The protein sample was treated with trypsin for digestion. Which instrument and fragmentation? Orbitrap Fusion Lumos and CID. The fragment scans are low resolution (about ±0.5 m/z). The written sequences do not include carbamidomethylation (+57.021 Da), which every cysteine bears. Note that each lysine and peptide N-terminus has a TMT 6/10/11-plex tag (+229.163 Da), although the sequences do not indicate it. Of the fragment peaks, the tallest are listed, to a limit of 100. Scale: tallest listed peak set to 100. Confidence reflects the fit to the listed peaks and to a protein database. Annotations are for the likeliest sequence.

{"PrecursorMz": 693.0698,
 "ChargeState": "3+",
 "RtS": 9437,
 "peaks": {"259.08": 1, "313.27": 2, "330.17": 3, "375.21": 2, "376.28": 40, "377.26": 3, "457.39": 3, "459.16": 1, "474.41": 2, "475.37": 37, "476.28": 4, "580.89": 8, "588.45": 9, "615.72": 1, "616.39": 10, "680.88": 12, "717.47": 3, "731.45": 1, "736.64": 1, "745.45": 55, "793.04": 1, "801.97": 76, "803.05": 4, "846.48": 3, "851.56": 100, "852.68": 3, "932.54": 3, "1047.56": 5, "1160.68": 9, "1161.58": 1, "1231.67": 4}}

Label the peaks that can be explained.
376.28	y(1) +K
475.37	y(2) +V
588.45	y(3) +L
717.47	y(4) +E
846.48	y(5) +E
932.54	b(7)
1047.56	b(8) +D
1160.68	b(9) +I
580.89	b(9)++
1231.67	b(10) +A
616.39	b(10)++
680.88	b(11)++ +E
745.45	b(12)++ +E
801.97	b(13)++ +L
851.56	b(14)++ +V
457.39	y(2)-H2O
377.26	y(1) M+1
476.28	y(2) M+1
1161.58	b(9) M+1

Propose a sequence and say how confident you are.
LSGLNAFDIAEELVK
How sure: near certain, 99%

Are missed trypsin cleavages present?
No.

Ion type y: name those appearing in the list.
y1, y2, y3, y4 and y5.